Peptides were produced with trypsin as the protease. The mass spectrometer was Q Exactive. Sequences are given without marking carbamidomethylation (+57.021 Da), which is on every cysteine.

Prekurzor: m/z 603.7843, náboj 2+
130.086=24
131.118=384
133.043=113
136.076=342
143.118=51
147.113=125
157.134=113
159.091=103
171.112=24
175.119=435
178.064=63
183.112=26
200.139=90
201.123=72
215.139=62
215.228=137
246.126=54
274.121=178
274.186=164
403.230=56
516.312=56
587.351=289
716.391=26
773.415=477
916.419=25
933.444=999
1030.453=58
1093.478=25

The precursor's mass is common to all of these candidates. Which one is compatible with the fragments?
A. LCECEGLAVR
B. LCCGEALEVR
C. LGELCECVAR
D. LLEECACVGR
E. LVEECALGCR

Which one? B, LCCGEALEVR.

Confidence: 99%
Peak identities:
m/z 133.043: imm(C(cam))
m/z 175.119: y1
m/z 246.126: a2
m/z 274.121: b2
m/z 274.186: y2
m/z 403.230: y3
m/z 516.312: y4
m/z 587.351: y5
m/z 716.391: y6
m/z 773.415: y7
m/z 916.419: y8-NH3
m/z 933.444: y8
m/z 1093.478: y9